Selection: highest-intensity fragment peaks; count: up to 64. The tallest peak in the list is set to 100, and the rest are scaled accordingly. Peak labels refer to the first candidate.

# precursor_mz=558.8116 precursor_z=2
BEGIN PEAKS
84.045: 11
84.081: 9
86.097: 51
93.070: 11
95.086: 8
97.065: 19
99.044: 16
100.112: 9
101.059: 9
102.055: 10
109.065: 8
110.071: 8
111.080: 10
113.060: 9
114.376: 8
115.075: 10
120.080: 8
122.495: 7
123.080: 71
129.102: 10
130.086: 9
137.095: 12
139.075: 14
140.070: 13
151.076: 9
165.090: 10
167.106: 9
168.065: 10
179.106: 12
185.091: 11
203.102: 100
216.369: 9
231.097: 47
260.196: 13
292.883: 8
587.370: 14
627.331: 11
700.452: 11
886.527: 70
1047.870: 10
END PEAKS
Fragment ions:
y2 +LK: 260.196
y5 +DLV: 587.370
y6 +I: 700.452
y8 +GE: 886.527
b2 +TE: 231.097
y1-H2O: 129.102
y1-NH3: 130.086
a2: 203.102
immonium E-H2O: 84.045
immonium K-NH3: 84.081
immonium L/I: 86.097
immonium E: 102.055
Possible identities:
- TEGEIDLVLK 90%
Modified residues: none
Formula: C49H85N11O18
Precursor error: +1.1 ppm
Explained intensity: 50%
Cleavages seen: 4 of 9
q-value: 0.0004
Protein match: DUOX (MEDL_49121, A0A8S3TS27)
Location: 232-241
Observed mass: 1115.609 Da
Stretches of unproven order: T1-E2, G3-E4, D6-V8, L9-K10

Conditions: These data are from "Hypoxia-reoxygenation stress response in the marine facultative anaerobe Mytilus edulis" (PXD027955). Organism: Mytilus edulis. Experimental condition: material: digestive gland mitochondria; extract: phosphoprotein enrichment; treatment: normoxic control. The proteins underwent trypsin digestion. Instrument | Q Exactive.